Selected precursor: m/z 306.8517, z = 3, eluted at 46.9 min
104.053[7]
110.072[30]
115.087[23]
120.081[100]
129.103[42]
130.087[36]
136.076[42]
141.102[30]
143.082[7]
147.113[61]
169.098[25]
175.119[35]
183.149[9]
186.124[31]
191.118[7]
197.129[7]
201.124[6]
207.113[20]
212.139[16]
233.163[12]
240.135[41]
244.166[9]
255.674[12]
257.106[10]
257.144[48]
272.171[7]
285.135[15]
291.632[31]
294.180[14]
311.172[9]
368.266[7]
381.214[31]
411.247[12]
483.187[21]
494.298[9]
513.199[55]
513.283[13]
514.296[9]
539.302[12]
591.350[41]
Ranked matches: {"AAK[Carbamidomethyl]PLSFK": 0.80, "[Carbamidomethyl]-AAKPLSFK": 0.10}
The peaks do not settle the modification site.
Neutral mass: 917.533 Da
Peak identities for the first candidate: a2 at 115.087, Imm-F at 120.081, y1-H2O at 129.103, y1-NH3 at 130.087, b2 at 143.082, y1 at 147.113, y2 at 294.180, b3-NH3 at 311.172, y3 at 381.214, y4 at 494.298, y5 at 591.350

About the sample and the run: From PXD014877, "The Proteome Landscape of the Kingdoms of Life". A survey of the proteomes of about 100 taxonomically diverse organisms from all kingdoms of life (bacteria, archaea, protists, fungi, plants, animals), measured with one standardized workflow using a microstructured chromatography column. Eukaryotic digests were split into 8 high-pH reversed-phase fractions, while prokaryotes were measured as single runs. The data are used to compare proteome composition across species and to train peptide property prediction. The sample: organism: Gallus gallus; fraction: high-pH fraction 7. Proteolysis was carried out with trypsin. Acquired on Q Exactive with HCD.